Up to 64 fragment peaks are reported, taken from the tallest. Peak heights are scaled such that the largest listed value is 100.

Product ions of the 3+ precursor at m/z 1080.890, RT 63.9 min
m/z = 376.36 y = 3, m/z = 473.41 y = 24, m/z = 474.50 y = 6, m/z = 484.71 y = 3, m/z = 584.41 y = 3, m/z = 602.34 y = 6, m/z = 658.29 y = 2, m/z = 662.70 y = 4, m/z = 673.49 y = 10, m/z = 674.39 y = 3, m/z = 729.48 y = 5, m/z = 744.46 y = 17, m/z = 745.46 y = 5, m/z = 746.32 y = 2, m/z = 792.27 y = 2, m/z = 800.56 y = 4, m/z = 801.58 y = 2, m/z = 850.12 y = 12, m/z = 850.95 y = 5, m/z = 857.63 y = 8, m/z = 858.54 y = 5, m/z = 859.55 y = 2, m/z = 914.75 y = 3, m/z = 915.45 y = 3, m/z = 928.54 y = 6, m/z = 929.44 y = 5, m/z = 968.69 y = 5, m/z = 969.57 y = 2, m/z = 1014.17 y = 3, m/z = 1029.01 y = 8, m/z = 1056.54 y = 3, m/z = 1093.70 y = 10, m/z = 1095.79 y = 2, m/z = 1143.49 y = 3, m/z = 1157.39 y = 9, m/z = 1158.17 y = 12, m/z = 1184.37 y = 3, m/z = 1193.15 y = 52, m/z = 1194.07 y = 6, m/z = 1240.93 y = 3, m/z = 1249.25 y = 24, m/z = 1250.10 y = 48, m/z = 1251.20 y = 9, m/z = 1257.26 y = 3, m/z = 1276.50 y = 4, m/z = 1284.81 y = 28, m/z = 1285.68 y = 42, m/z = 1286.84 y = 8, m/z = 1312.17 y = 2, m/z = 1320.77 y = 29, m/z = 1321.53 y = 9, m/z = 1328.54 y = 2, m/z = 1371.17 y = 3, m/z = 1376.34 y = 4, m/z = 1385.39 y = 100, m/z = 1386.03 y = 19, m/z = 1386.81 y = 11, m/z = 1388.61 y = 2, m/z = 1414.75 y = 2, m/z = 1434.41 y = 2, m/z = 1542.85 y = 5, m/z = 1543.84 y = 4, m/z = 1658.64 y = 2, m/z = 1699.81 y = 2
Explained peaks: 376.36 -> y1 +K(+229.16); 473.41 -> y2 +P; 602.34 -> y3 +E; 673.49 -> y4 +A; 744.46 -> y5 +A; 857.63 -> y6 +L; 928.54 -> y7 +A; 1056.54 -> y8 +Q; 1542.85 -> y11 +EC(+125.05)E; 729.48 -> b3 +(+229.16)-K(+229.16)AA; 800.56 -> b4 +A; 968.69 -> b6 +PA; 662.70 -> b9 2+ +PEE; 850.12 -> b12 2+ +EMD; 914.75 -> b13 2+ +E; 1157.39 -> b16 2+ +C(+125.05)EQ; 1249.25 -> b18 2+ +AL; 1284.81 -> b19 2+ +A; 584.41 -> y3-H2O; 474.50 -> y2 M+1; 674.39 -> y4 M+1; 745.46 -> y5 M+1; 801.58 -> b4 M+1; 858.54 -> y6 M+1; 969.57 -> b6 M+1; 1543.84 -> y11 M+1
Suggested sequence: (+229.16)-K(+229.16)AAAPAPEEEMDEC(+125.05)EQALAAEPK(+229.16) (99%)
PTMs: a TMT 6/10/11-plex tag on the N-terminus, a TMT 6/10/11-plex tag on K1, N-ethylmaleimide on C14 and a TMT 6/10/11-plex tag on K23 | Formula: C131[13C]12H229N30[15N]3O47S2 | Theoretical neutral mass: 3239.6299 Da | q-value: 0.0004 | Protein match: Elongation factor 1-gamma (Eef1g, Q9D8N0) | Protein positions: 253-275 | Protein's organism: Mus musculus | Observed mass: 3239.648 Da

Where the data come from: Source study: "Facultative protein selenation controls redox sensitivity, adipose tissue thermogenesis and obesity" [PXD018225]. The biological source of the sample is Mus musculus. The proteins were cleaved with trypsin. Instrument: LTQ Orbitrap Velos, CID. Expect fragment mass errors of up to 0.5 m/z.